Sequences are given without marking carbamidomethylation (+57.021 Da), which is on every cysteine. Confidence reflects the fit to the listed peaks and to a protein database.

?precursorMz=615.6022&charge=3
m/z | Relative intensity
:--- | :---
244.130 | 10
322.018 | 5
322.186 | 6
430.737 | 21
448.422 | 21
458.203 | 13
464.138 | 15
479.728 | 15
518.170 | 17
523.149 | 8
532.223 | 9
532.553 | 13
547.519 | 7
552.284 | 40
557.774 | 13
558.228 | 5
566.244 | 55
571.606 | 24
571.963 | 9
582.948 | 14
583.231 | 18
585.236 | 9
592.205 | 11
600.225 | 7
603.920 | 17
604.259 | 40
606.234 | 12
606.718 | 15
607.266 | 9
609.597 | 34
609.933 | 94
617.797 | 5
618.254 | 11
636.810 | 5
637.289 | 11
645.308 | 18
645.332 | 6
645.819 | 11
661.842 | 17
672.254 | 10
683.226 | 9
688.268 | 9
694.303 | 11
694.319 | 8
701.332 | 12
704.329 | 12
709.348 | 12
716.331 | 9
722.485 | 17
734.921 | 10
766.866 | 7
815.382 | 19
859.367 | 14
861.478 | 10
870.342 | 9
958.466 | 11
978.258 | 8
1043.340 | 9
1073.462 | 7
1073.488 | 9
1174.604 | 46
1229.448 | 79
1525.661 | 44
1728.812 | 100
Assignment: QSNQDAQDIERAS(ph)FR
Estimated confidence: very strong
Mods: phosphorylation on S13
Molecular formula: C71H114N25O31P
Calculated monoisotopic mass: 1843.7850 Da
Error: -0.1 ppm
Bonds covered: 5 of 14
Protein match: Tyrosine-protein phosphatase non-receptor type 13 (PTPN13, Q12923)
Taxon: Homo sapiens
Precursor neutral mass: 1843.785 Da
Identified fragments: 609.933 p-NH3+++, 1174.604 y10-H3PO4, 552.284 y9-H3PO4++, 609.597 p-H2O+++, 430.737 y7-H3PO4++, 645.308 y11-H3PO4++, 479.728 y7++, 582.948 p-H3PO4+++, 458.203 b4, 709.348 y12-H3PO4++, 694.303 y11++, 958.466 y7, 870.342 b8-NH3, 1073.488 y8, 716.331 y5, 322.186 y2

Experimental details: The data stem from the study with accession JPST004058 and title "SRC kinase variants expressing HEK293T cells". The origin of the sample is Homo sapiens. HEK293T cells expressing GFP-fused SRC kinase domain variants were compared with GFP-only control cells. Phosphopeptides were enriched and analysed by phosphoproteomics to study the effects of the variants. Sample conditions: strain: HEK293T; material: cell lysate; extract: TiO2 phosphopeptide enrichment. Protein cleavage by trypsin.